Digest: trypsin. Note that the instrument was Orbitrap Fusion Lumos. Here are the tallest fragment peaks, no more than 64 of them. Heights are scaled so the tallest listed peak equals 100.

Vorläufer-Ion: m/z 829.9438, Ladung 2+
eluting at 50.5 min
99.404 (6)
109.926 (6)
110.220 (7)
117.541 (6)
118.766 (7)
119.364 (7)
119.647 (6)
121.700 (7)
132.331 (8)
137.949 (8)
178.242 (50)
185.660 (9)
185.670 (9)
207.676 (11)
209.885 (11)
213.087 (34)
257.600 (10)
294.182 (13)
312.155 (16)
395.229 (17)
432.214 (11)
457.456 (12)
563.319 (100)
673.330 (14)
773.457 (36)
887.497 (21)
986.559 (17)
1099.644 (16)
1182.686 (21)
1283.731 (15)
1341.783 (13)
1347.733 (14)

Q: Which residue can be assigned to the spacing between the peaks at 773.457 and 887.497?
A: It works out to 114.040, which fits asparagine (N) (residue mass 114.043).

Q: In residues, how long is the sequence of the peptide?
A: 15 amino acid residues.

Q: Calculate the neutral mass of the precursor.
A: By the relation M = (m/z − 1.00728) × 2, M is 1657.873 Da.

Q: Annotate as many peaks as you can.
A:
* 213.09 = b2
* 294.18 = y2
* 312.16 = b3
* 395.23 = y3
* 563.32 = y5
* 673.33 = b6
* 773.46 = y7
* 887.50 = y8
* 986.56 = y9
* 1099.64 = y10
* 1182.69 = y11-CH4SO
* 1283.73 = y12-CH4SO
* 1347.73 = y12

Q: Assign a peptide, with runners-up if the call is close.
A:
1. DPVTM[Oxidation]LVNPLPATFK [0.99]

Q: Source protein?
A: DUF4840 domain-containing protein (CLI71_02015, A0A2A6EIA7), residues 123 to 137; the same sequence is also encoded elsewhere (other genes: 10).

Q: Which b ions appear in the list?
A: b2, b3 and b6.

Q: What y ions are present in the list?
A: y2, y3, y5, y7, y8, y9, y10 and y12.